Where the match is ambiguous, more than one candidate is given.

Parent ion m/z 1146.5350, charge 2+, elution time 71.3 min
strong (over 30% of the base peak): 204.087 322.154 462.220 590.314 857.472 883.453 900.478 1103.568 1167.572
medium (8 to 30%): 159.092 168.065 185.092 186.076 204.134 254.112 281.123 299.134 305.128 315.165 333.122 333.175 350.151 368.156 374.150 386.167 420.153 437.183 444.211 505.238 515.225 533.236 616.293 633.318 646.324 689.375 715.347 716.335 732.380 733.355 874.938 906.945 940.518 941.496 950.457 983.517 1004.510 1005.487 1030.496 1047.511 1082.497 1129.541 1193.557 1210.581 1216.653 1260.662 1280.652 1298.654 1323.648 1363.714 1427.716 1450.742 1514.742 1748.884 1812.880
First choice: no confident match

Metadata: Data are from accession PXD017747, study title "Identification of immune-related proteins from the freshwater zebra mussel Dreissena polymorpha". The sample material stems from Dreissena polymorpha. The peptides result from digestion with trypsin. The instrument was Q Exactive HF.